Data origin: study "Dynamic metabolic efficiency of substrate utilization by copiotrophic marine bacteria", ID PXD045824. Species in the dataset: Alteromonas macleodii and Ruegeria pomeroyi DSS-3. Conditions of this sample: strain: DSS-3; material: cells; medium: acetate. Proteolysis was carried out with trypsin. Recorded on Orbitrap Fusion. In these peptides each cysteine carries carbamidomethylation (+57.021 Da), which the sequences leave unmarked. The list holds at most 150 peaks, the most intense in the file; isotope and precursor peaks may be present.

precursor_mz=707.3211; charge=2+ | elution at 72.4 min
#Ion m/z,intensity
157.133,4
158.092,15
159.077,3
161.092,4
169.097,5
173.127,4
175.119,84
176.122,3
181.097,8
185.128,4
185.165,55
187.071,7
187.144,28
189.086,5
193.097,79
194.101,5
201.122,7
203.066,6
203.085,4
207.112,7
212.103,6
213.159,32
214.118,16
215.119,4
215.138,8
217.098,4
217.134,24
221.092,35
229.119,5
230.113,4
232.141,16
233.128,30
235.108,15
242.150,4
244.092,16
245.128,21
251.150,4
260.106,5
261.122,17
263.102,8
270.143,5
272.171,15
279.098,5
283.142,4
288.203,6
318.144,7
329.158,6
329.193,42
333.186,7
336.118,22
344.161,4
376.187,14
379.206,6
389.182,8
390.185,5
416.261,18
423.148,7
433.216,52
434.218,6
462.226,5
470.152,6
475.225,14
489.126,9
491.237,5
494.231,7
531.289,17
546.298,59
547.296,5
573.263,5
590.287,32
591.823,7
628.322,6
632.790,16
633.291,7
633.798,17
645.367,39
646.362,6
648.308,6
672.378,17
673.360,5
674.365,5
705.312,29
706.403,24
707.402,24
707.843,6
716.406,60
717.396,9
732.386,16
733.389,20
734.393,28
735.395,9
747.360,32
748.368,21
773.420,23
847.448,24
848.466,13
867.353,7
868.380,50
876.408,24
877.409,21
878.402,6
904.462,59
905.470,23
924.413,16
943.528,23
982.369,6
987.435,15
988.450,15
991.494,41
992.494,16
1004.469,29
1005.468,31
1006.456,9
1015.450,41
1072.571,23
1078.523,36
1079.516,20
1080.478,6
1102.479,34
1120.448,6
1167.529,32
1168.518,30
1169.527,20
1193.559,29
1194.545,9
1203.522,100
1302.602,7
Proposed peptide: GYDSSGMAVLSNGR - 99%
Modified residues: none
Molecular formula: C57H92N18O22S
Theoretical neutral mass: 1412.6354 Da
Mass error: -5.5 ppm
Bonds covered: 11 of 13
Source protein: Glutamine--fructose-6-phosphate aminotransferase [isomerizing] (glmS, Q5LL87)
Location: 28-41
Order not shown by the fragments: G1-Y2, S11-N12
Peak identities: y1-NH3 (158.092) | y1 (175.119) | y1 isotope (176.122) | a2 (193.097) | a2 isotope (194.101) | b2-H2O (203.085) | b2 (221.092) | y2 (232.141) | internal-GMA (260.106) | y3-NH3 (329.158) | b3 (336.118) | b4 (423.148) | y4 (433.216) | y4 isotope (434.218) | y5 (546.298) | y6 (645.367) | y7 (716.406) | y8 (847.448) | y9 (904.462) | y9 isotope (905.470) | y10 (991.494) | y10 isotope (992.494) | y11 (1078.523) | y12 (1193.559)